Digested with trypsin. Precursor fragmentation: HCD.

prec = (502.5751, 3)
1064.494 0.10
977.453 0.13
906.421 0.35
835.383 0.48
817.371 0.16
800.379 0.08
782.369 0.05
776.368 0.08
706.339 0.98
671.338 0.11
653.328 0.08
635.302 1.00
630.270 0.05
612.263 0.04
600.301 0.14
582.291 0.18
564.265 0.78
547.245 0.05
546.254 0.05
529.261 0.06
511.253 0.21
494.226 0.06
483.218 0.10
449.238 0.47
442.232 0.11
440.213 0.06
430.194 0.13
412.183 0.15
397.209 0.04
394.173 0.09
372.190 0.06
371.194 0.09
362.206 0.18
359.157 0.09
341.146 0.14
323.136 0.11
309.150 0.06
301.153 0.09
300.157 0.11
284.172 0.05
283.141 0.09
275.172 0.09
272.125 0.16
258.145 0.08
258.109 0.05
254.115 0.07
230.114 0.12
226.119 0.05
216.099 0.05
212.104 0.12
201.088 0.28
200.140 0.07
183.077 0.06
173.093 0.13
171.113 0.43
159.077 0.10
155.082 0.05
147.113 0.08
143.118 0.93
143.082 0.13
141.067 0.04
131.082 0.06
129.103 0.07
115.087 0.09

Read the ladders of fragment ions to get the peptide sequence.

The precursor has m/z 502.5751 and charge 3+, which gives a neutral mass of 1504.703 Da.

The y series is read from the C-terminus and starts from water plus a proton (19.018):
y1 147.113: +128.095 = K
y2 275.172: +128.059 = Q
y3 362.206: +87.034 = S
y4 449.238: +87.032 = S
y5 564.265: +115.027 = D
y6 635.302: +71.037 = A
y7 706.339: +71.037 = A
y8 835.383: +129.044 = E
y9 906.421: +71.038 = A
y10 977.453: +71.032 = A
y11 1064.494: +87.041 = S
The last y ion falls 441.22 short of MH+, which corresponds to residues not identified by this step

For the b series, read from the N-terminus and start from a proton (1.007):
b2 171.113: +170.106 = a gap (could be A + V, or G + L/I, in either order)
b3 300.157: +129.044 = E
b4 371.194: +71.037 = A
b5 442.232: +71.038 = A
b6 529.261: +87.029 = S
b7 600.301: +71.040 = A
b8 671.338: +71.037 = A
b9 800.379: +129.041 = E

The steps fix <gap 170.106>EAASAAEAADSSQK, where a mass stands for residues that they leave open.

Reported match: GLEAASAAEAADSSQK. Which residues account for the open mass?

170.106 = GL (calculated 170.106)
The peptide's calculated mass is 1504.701 Da.

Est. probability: 0.99
Ion assignments: 635.302 -> y(6) | 706.339 -> y(7) | 143.118 -> a(2) | 564.265 -> y(5) | 835.383 -> y(8) | 449.238 -> y(4) | 171.113 -> b(2) | 906.421 -> y(9) | 201.088 -> int EA | 511.253 -> b(6)-H2O | 362.206 -> y(3) | 582.291 -> b(7)-H2O | 272.125 -> int EAA | 817.371 -> y(8)-H2O | 600.301 -> b(7) | 173.093 -> y(3)-NH3^2+ | 977.453 -> y(10) | 143.082 -> int AA | 212.104 -> int AAS-H2O | 230.114 -> int AAS | 300.157 -> b(3) | 671.338 -> b(8) | 442.232 -> b(5) | 1064.494 -> y(11) | 159.077 -> int AS | 371.194 -> b(4) | 359.157 -> int EAAS | 275.172 -> y(2) | 115.087 -> int AA-CO | 301.153 -> int AASA | 147.113 -> y(1) | 258.145 -> y(2)-NH3 | 653.328 -> b(8)-H2O | 800.379 -> b(9) | 254.115 -> int EAA-H2O | 129.103 -> y(1)-H2O | 183.077 -> int EA-H2O | 131.082 -> int AS-CO | 309.150 -> y(6)-H2O^2+ | 529.261 -> b(6) | 782.369 -> b(9)-H2O | 546.254 -> y(5)-H2O | 258.109 -> int AAD | 216.099 -> int SQ | 141.067 -> int AS-H2O